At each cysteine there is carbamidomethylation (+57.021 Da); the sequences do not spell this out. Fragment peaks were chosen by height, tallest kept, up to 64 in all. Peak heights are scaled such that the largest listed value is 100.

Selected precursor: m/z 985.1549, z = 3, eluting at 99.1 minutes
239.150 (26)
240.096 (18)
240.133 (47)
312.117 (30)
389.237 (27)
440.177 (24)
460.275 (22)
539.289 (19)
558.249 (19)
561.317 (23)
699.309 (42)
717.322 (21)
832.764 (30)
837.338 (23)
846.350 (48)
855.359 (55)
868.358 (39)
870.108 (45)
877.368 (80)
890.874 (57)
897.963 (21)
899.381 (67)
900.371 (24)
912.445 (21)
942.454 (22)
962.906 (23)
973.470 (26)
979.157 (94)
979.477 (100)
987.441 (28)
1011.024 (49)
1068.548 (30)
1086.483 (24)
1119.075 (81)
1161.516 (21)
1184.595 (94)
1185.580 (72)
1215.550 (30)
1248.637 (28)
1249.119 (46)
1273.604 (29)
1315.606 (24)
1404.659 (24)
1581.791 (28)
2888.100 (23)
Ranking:
1. EAEQKMTDGAVLVTTSTDRDMITALEK, highly likely
Formula: C122H209N33O47S2
Matched intensity: 42%
From protein: Pyruvate kinase (BATR1942_12375, A0ABM5M011)
Location: 499-525
Organism: Bacillus atrophaeus
Residues the ladder does not order: E1-Q4, G9-L12, T14-I22, L25-K27
Labelled peaks: 312.117 -> b3-18 | 389.237 -> y3 | 440.177 -> b4-18 | 460.275 -> y4 | 561.317 -> y5 | 699.309 -> b6-18 | 717.322 -> b6 | 979.157 -> p-18(3+) | 979.477 -> p-17(3+) | 1011.024 -> y19(2+) | 1068.548 -> y20(2+) | 1119.075 -> y21(2+) | 1184.595 -> y22(2+) | 1248.637 -> y23(2+) | 1273.604 -> b12 | 1581.791 -> y14

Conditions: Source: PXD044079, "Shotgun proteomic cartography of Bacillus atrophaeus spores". The sample is from Bacillus atrophaeus ATCC 9372. Conditions of this sample: strain: ATCC 9372; material: spores; extract: SDS-PAGE single band, trypsin digest. Protease used: trypsin. The experiment used Q Exactive HF as its mass spectrometer.